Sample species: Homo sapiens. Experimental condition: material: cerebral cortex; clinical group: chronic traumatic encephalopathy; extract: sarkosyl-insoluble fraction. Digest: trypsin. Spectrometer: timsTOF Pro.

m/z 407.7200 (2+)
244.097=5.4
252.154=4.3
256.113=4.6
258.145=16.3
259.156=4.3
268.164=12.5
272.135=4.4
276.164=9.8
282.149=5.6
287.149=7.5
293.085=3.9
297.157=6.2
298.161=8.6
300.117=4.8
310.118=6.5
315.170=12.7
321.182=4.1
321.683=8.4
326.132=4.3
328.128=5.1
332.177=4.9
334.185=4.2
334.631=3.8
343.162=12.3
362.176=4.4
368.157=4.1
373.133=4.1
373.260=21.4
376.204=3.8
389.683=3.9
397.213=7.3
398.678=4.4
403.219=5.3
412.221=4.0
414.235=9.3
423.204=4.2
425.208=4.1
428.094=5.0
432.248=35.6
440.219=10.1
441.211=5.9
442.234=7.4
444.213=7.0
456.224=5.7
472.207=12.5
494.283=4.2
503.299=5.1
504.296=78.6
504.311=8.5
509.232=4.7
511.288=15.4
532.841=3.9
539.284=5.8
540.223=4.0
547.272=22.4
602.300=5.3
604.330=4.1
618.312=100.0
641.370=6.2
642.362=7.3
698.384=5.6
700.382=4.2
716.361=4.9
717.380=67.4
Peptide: PVADGVEK (confidence 99%)
Modifications: none | Chemical formula: C35H59N9O13 | Calculated mass: 813.4232 Da | Intensity explained: 45% | Cleavages seen: 6 of 7 | From protein: Neuromodulin (GAP43, P17677) | Protein positions: 73-80 | Taxon: Homo sapiens | Cleavage: one end was not made by the enzyme | Stretches of unproven order: E7-K8
Peak assignments:
258.145: y2-H2O
268.164: b3
343.162: internal-VADG
412.221: a5
414.235: y4-H2O
432.248: y4
440.219: b5
511.288: a6
539.284: b6
547.272: y5
618.312: y6
717.380: y7